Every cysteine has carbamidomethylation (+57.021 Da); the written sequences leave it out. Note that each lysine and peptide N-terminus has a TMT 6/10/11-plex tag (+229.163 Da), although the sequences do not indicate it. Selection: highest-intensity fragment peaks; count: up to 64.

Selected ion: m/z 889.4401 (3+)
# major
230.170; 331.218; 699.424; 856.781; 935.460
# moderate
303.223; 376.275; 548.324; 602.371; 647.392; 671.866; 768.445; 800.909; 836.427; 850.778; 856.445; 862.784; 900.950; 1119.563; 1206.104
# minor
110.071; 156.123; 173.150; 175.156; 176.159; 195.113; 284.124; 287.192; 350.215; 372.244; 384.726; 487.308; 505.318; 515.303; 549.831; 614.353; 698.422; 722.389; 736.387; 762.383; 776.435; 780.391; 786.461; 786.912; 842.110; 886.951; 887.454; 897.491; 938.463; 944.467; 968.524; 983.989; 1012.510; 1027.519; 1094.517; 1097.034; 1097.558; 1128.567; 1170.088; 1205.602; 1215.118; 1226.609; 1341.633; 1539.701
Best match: TPSPKEEDEEAES(+79.97)PPEK, probability 99%
Modifications: phosphorylation on S13 | Formula: C103[13C]12H184N22[15N]3O44P | Calculated monoisotopic mass: 2665.2980 Da | Mass error: +0.2 ppm | Intensity explained: 72% | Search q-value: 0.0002 | Neutral mass: 2665.298 Da
Ion assignments: [(195.113, "int(PP)"), (230.170, "intact tag"), (303.223, "a1+"), (331.218, "b1+"), (350.215, "y4++"), (376.275, "y1+"), (384.726, "y5-H3PO4++"), (487.308, "a3+"), (505.318, "y2+"), (515.303, "b3+"), (549.831, "b6++"), (602.371, "y3+"), (614.353, "b7++"), (671.866, "b8++"), (699.424, "y4+"), (736.387, "b9++"), (768.445, "y5-H3PO4+"), (800.909, "b10++"), (836.427, "b11++"), (856.781, "p-H3PO4+++"), (897.491, "y6-H3PO4+"), (900.950, "b12++"), (935.460, "b13-H3PO4++"), (968.524, "y7-H3PO4+"), (983.989, "b14-H3PO4++"), (1027.519, "y14-H3PO4++"), (1097.034, "b16-H3PO4++"), (1097.558, "y8-H3PO4+"), (1119.563, "y16-H3PO4++"), (1226.609, "y9-H3PO4+"), (1341.633, "y10-H3PO4+")]

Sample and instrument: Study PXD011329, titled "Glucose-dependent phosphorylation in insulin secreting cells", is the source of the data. The analysed material came from Rattus norvegicus. Sample conditions: strain: INS-1E; material: cell lysate; medium: Krebs-Ringer bicarbonate HEPES buffer; extract: TiO2 phosphopeptide-enriched; multiplexed conditions: high glucose 16.7 mM and low glucose 2.5 mM at 5, 30 and 60 min. The proteins underwent trypsin digestion. Mass spectrometer used: LTQ Orbitrap Elite.